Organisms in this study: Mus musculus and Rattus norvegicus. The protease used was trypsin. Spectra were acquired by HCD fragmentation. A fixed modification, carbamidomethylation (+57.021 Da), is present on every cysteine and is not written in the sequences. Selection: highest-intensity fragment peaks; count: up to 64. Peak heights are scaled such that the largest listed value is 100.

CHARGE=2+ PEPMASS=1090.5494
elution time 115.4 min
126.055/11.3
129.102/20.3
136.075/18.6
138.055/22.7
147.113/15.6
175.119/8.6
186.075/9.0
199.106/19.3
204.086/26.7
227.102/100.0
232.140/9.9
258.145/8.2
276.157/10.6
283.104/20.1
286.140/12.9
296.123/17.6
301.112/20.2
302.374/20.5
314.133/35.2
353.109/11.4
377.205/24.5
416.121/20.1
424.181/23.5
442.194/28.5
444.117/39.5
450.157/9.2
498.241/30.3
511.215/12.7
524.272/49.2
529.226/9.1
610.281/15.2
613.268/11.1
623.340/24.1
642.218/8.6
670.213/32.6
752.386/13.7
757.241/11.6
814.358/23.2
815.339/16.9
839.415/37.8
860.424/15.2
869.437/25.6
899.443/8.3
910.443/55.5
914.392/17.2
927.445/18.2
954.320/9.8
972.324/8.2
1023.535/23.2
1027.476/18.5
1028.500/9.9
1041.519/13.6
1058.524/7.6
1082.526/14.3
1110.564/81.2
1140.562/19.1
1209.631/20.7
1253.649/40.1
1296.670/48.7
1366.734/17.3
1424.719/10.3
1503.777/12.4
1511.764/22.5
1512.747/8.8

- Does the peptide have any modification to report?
  No reportable modification.

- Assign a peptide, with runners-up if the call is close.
  VYNWNHIILLVSDDHEGR, probability 0.99

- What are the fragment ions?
  y1 (175.119), y2 (232.140), y4 (498.241), y5 (613.268), y7 (815.339), y8 (914.392), y9 (1027.476), y10 (1140.562), y11 (1253.649), y12 (1366.734), y13 (1503.777), b6 (814.358), b7 (927.445), a7 (899.443), imm. Y (136.075)

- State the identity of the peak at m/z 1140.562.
  The ion observed at m/z 1140.562 is y10. It represents the last 10 residues (LLVSDDHEGR), charge 1+.